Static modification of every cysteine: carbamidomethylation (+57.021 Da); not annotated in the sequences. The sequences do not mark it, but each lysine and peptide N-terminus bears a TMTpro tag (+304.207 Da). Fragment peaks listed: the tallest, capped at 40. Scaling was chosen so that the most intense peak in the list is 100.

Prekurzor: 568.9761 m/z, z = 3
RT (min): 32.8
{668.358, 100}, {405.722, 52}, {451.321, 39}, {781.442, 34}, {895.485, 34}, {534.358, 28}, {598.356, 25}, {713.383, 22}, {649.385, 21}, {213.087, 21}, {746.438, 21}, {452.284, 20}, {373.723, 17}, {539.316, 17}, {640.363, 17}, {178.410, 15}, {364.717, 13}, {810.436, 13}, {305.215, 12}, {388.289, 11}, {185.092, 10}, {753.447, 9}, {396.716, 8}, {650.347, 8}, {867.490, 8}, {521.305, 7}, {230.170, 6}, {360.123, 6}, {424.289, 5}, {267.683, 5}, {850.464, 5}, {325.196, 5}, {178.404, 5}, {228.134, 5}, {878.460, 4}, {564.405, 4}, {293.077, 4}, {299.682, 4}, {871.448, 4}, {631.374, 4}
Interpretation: FSEINPDM[Oxidation]K
How sure: 99%
Chemical formula: C63[13C]14H123N13[15N]4O23S | Monoisotopic mass: 1703.9050 Da | Error: +0.9 ppm | Explained intensity: 88% | Cleavages seen: 8 of 8 | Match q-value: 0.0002 | Protein: Adhesion G protein-coupled receptor E5 (ADGRE5, P48960) | Residues: 722-730 | Taxon: Homo sapiens | Order not shown by the fragments: none
Matched peaks:
{668.358, 100} b3, {405.722, 52} y4++, {451.321, 39} y1, {781.442, 34} b4, {895.485, 34} b5, {534.358, 28} y2-CH4SO, {598.356, 25} y2, {713.383, 22} y3, {649.385, 21} y3-CH4SO, {213.087, 21} PD internal, {746.438, 21} y4-CH4SO, {452.284, 20} b1, {373.723, 17} y4-CH4SO++, {539.316, 17} b2, {640.363, 17} a3, {178.410, 15} unknown, {364.717, 13} unknown, {810.436, 13} y4, {305.215, 12} tag ion, {388.289, 11} unknown, {185.092, 10} PD-CO internal, {753.447, 9} a4, {396.716, 8} y4-H2O++, {650.347, 8} b3-H2O, {867.490, 8} a5, {521.305, 7} b2-H2O, {230.170, 6} unknown, {360.123, 6} PDM[Oxidation] internal, {424.289, 5} a1, {267.683, 5} y2-CH4SO++, {850.464, 5} unknown, {325.196, 5} unknown, {178.404, 5} unknown, {228.134, 5} IN internal, {878.460, 4} b5-NH3, {564.405, 4} unknown, {293.077, 4} unknown, {299.682, 4} y2++, {871.448, 4} unknown, {631.374, 4} unknown

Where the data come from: This sample is of Homo sapiens origin. The digestion used trypsin. The instrument was Orbitrap Fusion Lumos, and the fragmentation method was HCD.